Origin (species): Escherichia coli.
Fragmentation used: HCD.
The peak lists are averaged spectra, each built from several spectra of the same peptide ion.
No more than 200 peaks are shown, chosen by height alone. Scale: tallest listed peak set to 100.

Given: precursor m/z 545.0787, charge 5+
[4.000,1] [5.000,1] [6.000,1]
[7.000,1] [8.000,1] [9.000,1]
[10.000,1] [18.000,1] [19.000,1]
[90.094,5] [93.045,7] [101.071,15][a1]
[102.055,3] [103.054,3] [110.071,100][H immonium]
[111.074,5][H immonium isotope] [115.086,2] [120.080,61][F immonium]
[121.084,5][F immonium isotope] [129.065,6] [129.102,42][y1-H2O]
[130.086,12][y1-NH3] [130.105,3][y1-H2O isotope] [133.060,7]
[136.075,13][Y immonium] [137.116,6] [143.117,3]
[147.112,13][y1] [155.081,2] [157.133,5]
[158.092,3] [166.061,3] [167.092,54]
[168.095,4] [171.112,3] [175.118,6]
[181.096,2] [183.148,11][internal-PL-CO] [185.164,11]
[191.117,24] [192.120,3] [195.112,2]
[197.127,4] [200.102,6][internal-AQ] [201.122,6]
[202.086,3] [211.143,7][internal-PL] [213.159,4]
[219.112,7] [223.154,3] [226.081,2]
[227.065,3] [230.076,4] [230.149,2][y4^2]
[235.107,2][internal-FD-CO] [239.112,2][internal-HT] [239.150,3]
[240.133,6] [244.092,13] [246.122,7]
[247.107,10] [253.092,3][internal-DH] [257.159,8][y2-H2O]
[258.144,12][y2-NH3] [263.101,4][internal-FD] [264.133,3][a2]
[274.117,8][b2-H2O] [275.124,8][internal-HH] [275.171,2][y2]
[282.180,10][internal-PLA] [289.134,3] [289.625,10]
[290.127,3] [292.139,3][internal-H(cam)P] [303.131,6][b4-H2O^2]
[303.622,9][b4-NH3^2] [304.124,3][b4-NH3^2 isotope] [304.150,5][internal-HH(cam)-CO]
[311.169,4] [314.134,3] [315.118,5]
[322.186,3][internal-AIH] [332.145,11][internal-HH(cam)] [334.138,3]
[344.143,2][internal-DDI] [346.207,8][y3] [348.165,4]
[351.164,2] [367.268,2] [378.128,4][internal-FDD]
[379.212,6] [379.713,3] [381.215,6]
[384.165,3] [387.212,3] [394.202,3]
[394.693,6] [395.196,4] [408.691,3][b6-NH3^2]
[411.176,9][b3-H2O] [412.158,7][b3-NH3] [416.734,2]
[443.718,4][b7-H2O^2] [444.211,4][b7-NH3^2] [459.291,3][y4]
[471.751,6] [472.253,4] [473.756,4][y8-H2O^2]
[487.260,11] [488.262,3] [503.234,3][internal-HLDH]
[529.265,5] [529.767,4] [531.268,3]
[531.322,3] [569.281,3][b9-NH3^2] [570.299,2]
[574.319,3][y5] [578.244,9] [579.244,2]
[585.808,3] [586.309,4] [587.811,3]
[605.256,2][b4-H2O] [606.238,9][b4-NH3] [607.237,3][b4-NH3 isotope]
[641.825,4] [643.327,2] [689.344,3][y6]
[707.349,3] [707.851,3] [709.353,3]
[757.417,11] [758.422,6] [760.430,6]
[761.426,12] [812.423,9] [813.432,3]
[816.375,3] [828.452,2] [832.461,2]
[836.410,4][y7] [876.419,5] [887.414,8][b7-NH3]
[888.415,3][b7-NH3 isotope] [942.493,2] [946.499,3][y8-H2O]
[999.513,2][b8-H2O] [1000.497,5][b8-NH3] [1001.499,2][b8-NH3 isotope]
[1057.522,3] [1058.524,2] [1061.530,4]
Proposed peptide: QYHH(cam)PLAIHLDHHTKFDDIAQK
Match probability: 80%
Not ruled out: QYH(cam)HPLAIHLDHHTKFDDIAQK [5%]
Protein match: D-tagatose-1,6-bisphosphate aldolase subunit GatY (gatY, P0C8J6) | Protein positions: 72-93 | Taxon: Escherichia coli